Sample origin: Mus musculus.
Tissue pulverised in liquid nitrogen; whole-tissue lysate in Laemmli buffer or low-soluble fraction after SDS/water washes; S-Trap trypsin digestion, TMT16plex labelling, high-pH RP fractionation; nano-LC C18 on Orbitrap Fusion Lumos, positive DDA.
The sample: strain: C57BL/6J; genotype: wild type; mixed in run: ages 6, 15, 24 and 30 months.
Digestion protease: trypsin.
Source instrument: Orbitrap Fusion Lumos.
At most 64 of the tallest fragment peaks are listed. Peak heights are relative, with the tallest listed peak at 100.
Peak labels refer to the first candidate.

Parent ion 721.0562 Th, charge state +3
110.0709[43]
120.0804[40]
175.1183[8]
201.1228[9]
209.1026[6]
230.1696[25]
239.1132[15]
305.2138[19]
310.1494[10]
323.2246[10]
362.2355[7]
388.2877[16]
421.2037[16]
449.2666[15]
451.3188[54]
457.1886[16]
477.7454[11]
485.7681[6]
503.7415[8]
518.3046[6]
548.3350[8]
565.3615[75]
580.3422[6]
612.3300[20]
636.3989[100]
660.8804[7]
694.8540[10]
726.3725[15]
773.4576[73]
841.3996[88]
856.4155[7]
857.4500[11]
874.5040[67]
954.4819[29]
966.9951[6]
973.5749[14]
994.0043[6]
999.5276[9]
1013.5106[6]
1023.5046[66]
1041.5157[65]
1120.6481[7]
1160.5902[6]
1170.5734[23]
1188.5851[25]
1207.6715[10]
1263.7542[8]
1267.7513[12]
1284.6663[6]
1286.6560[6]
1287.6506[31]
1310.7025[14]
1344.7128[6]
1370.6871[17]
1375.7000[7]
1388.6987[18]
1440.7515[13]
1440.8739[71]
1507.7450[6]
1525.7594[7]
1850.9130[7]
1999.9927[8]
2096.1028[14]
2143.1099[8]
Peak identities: y3 = 636.3989, b5 = 841.3996, y2 = 565.3615, y4 = 773.4576, y5 = 874.5040, b7-H2O = 1023.5046, b7 = 1041.5157, y1 = 451.3188, imm H = 110.0709, imm F = 120.0804, b9 = 1287.6506, b6 = 954.4819, b8 = 1188.5851, b8-H2O = 1170.5734, b3 = 612.3300, cleaved tag = 305.2138, b10 = 1388.6987, b10-H2O = 1370.6871, int(TH) = 239.1132, b2 = 449.2666, b4 = 726.3725, y6 = 973.5749, int(THA) = 310.1494, y8 = 1207.6715, int(LS) = 201.1228, y2-NH3 = 548.3350, y7 = 1120.6481, b11 = 1525.7594, y9^2 = 660.8804, b1 = 362.2355, b11-H2O = 1507.7450, a8 = 1160.5902, int(HA) = 209.1026
Call: [TMTpro]-GSYNDLSFVTHANK[TMTpro] - very strong
Elemental formula: C84[13C]14H151N21[15N]4O29 | Theoretical neutral mass: 2160.1461 Da | Precursor error: +0.3 ppm | Intensity explained: 73% | Bond coverage: 13 of 13 | From protein: Phosphatidylserine decarboxylase proenzyme, mitochondrial (Pisd, Q8BSF4) | Residues: 344-357 | Taxon: Mus musculus | Observed mass: 2160.147 Da | Order not shown by the fragments: none